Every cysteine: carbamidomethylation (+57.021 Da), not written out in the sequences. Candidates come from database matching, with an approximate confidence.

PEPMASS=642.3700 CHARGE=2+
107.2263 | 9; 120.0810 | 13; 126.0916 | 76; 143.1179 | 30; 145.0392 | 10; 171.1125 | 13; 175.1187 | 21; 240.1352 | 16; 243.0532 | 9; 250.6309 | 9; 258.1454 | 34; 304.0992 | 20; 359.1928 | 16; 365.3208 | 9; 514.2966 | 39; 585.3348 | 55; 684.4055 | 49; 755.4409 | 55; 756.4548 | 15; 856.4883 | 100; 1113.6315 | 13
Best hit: AVSK(ac)TAVAPIER, almost certain
PTMs: acetylation on K4; Molecular formula: C56H98N16O18; Calculated mass: 1282.7245 Da; Precursor error: +0.7 ppm; Bond coverage: 8 of 11; Neutral mass: 1282.725 Da; Peptide ends: one end was not made by the enzyme; Order taken from the database: A1-V2, P9-E11
Annotated peaks: y1 (175.1187); y4 (514.2966); y5 (585.3348); y6 (684.4055); y7 (755.4409); y8 (856.4883); y10 (1113.6315); b2 (171.1125); b3 (258.1454); b3-H2O (240.1352); a2 (143.1179); SK(ac)T internal (359.1928); Imm-K(ac)-NH3 (126.0916)

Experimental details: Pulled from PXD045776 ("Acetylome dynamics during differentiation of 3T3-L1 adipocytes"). Source species: Mus musculus. Sample conditions: strain: 3T3-L1; material: differentiating adipocyte cells; extract: acetyl-lysine peptide immunoaffinity enrichment. The proteins had been digested by trypsin. MS instrument: Q Exactive HF.